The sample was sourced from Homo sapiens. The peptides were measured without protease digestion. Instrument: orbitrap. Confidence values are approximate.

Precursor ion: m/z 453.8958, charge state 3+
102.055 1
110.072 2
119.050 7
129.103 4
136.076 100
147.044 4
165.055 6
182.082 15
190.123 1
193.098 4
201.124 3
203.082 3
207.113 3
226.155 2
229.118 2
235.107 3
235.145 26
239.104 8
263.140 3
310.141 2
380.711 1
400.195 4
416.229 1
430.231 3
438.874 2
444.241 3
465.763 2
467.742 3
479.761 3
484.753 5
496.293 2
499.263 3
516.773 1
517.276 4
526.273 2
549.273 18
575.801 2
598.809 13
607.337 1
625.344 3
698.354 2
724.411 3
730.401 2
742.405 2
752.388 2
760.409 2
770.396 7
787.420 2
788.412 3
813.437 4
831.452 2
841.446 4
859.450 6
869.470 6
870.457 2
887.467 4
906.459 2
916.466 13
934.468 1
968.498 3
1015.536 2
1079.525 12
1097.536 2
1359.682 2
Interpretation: YVENRPKYAGY
How sure: almost certain
Alternatives: nothing close
Mods: none
Elemental formula: C63H90N16O18
Intensity explained: 68%
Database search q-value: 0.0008
Source protein: Mitogen-activated protein kinase 8 (MAPK8, P45983)
Protein positions: 259-269
Species: Homo sapiens
Neutral mass: 1358.666 Da
Stretches of unproven order: N4-R5, P6-K7
Peak annotations:
102.055	immonium E
136.076	immonium Y
182.082	y(1)
201.124	internal-VE-CO
207.113	internal-YA-CO
226.155	internal-PK
229.118	internal-VE
235.107	internal-YA
235.145	a(2)
239.104	y(2)
263.140	b(2)
310.141	y(3)
400.195	internal-ENR
444.241	b(7)++
484.753	y(8)++
499.263	internal-VENR
516.773	b(8)-H2O++
517.276	internal-PKYAG
549.273	y(9)++
598.809	y(10)++
698.354	y(6)
869.470	b(7)-H2O
870.457	b(7)-NH3
968.498	y(8)
1079.525	y(9)-H2O
1097.536	y(9)
1359.682	p